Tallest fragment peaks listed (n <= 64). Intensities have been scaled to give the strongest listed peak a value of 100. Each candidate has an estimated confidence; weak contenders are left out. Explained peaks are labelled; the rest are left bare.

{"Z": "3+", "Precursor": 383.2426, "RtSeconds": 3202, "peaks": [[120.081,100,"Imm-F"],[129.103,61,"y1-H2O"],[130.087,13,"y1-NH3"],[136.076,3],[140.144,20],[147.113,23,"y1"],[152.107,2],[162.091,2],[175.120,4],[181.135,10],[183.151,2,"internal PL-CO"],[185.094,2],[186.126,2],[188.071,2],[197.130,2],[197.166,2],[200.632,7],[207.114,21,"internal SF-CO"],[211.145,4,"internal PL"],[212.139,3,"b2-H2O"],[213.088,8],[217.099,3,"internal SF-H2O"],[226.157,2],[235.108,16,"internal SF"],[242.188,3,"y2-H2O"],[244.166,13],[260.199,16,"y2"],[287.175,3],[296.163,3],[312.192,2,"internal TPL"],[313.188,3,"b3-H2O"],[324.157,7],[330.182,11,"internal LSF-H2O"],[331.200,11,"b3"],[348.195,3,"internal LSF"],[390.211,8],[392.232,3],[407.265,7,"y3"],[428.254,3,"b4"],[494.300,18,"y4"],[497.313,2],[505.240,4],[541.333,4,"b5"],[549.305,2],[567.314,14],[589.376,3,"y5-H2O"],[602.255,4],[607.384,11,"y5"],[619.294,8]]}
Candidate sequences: {"KTTPLLSFLK": 0.99}
Modified residues: none
Formula: C55H94N12O14
Theoretical neutral mass: 1146.7012 Da
Precursor error: +4.1 ppm
Bonds covered: 7 of 9
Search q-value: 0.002
Protein match: Regulator of nonsense transcripts 3B (UPF3B, Q9BZI7)
Residues: 196-205

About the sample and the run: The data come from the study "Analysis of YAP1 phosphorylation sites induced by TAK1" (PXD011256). The origin of the sample is Homo sapiens. The sample was digested using trypsin. The fragmentation method was HCD, and the measurements were made on LTQ Orbitrap Elite.